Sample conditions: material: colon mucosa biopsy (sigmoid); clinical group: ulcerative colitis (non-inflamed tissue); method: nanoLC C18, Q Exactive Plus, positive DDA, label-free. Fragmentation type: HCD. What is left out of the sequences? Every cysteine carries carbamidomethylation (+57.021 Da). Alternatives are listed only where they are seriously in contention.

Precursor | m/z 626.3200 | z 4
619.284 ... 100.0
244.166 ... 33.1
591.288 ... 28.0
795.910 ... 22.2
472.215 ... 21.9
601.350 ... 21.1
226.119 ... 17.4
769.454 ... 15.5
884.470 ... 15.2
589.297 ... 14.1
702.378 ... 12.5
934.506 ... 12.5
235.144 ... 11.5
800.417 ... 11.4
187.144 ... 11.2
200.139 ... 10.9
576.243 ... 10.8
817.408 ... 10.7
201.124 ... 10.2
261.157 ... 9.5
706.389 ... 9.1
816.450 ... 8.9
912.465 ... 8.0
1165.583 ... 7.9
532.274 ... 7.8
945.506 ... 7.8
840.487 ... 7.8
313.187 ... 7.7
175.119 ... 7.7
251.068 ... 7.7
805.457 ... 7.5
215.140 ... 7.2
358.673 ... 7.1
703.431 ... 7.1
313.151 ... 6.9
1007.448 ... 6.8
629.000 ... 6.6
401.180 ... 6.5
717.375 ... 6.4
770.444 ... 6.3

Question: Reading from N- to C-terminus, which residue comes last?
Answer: The residue is lysine (K).

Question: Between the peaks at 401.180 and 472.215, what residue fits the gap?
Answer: The separation is 71.035, consistent with alanine (A) at residue mass 71.037.

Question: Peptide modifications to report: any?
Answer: No, none to report.

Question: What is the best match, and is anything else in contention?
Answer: RDEAFPPVPQSLGYKDLGPNSSK
Confidence in the match: almost certain

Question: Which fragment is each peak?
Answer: 532.274 y5+; 589.297 y6+; 702.378 y7+; 817.408 y8+; 945.506 y9+; 1165.583 y11+; 795.910 y15++; 401.180 b3+; 472.215 b4+; 619.284 b5+; 358.673 b6++; 912.465 b8+; 591.288 a5+; 884.470 a8+; 201.124 int SL; 226.119 int PQ; 313.151 int PQS
Likely interfering peptide: TGTDKTLVKEVVQNFAK [z=3] - 706.389 y6+; 717.375 b7+; 805.457 y7+; 816.450 b8+; 934.506 y8+